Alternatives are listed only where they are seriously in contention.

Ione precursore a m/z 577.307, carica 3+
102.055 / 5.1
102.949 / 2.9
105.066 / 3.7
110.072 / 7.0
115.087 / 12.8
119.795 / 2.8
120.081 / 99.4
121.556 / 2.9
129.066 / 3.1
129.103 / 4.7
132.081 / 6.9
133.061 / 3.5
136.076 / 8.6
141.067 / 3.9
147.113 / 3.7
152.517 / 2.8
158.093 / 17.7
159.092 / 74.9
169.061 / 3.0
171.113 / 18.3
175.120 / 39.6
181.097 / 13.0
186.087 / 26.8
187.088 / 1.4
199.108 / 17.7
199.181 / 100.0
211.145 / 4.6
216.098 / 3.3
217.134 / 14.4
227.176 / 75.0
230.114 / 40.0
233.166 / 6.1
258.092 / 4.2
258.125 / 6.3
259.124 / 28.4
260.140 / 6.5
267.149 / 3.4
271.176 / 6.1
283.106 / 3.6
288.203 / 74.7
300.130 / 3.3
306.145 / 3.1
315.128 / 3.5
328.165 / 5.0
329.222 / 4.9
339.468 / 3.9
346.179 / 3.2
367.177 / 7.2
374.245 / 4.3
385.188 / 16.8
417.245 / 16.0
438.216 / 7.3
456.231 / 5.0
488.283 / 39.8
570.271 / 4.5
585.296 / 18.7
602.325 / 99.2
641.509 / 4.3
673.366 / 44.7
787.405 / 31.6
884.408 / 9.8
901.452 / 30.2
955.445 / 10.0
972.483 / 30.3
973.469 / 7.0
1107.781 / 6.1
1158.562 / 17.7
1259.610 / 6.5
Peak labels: immonium E = 102.06; immonium F = 120.08; y(1)-NH3 = 158.09; immonium W = 159.09; internal PT-CO = 171.11; y(1) = 175.12; internal PT-H2O = 181.10; internal AN = 186.09; internal PT = 199.11; a(2) = 199.18; b(2) = 227.18; internal WA = 258.13; y(2)-NH3 = 271.18; y(2) = 288.20; internal ANN = 300.13; internal NAE = 315.13; internal FPT-H2O = 328.17; internal FPT = 346.18; internal PTW-H2O = 367.18; b(3) = 374.25; internal PTW = 385.19; y(3) = 417.25; y(4) = 488.28; internal PTWAN = 570.27; y(5)-NH3 = 585.30; y(5) = 602.33; y(6) = 673.37; y(7) = 787.41; y(8) = 901.45; y(9)-NH3 = 955.45; y(9) = 972.48; y(10) = 1158.56; y(11) = 1259.61
Putative IDs:
1. ILFPTWANNANAEIR [secure, 99%]
Modified residues: none
Molecular formula: C79H120N22O22
Monoisotopic mass: 1728.8948 Da
Matched intensity: 80%
Bond coverage: 13 of 14
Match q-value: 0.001
Source protein: Flagellar filament outer layer protein (flaA, S6A3W7)
Residues: 120-134
Neutral mass: 1728.899 Da

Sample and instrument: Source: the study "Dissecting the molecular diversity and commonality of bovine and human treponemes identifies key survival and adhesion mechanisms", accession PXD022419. Conditions of this sample: organism: Treponema pedis; material: cell pellet. For digestion, trypsin was used. Instrument used: Q Exactive.